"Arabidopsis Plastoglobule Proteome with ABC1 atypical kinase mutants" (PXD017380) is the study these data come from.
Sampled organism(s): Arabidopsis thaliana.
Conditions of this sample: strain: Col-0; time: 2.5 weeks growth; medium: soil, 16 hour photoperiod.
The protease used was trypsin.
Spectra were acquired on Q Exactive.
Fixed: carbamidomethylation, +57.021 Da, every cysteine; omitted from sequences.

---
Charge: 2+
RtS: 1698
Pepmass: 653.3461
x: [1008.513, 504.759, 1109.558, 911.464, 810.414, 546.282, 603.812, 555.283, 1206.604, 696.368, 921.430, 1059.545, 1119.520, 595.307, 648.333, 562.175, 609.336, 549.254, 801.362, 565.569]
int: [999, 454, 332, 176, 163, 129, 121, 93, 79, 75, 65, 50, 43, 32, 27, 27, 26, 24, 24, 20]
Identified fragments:
m/z 609.336: y5
m/z 696.368: y6 +S
m/z 810.414: y7 +N
m/z 911.464: y8 +T
m/z 1008.513: y9 +P
m/z 504.759: y9^2
m/z 1109.558: y10 +T
m/z 555.283: y10^2
m/z 1206.604: y11 +P
m/z 603.812: y11^2
m/z 546.282: y10-H2O^2
Possible sequences:
1. VPTPTNSYTGIR: 0.99
Chemical formula: C57H92N16O19
Error: +4.0 ppm
Matched intensity: 89%
Backbone bonds with an ion: 7 of 11
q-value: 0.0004
Measured neutral mass: 1304.678 Da
Stretches of unproven order: Y8-R12